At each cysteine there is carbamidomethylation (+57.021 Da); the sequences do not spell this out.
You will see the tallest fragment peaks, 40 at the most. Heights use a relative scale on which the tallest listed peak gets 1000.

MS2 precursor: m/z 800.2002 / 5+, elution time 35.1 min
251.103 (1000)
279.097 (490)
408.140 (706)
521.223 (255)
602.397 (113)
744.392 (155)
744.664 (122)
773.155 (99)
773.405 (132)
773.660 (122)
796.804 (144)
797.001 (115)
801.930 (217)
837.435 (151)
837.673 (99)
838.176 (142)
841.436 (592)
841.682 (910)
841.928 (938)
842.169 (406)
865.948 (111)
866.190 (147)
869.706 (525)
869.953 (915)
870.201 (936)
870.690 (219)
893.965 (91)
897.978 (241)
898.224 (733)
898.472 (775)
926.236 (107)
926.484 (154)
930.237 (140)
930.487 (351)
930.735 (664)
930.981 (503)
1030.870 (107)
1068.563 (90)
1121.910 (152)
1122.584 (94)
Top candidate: DYELLCLDGTRKPVEEYAN[Deamidated]CHLARAPNHAVVTRK
How sure: 25%
Close rivals: DYELLCLDGTRKPVEEYANCHLARAPN[Deamidated]HAVVTRK, 25%; DYELLCLDGTRKPVEEYANCHLARAPNHAVVTRK isolated at M+1, 5%
Neutral mass: 3995.965 Da
Interpreted peaks (top candidate):
251.10  a2
408.14  b3
279.10  b2
521.22  b4
1121.91  y29(3+)
796.80  parent-NH3(5+)
797.00  parent-NH3(5+) 13C
602.40  y5
1030.87  y27(3+)
1068.56  y28(3+)

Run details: Species of origin: Homo sapiens. Protease: trypsin. The spectra were recorded with HCD fragmentation.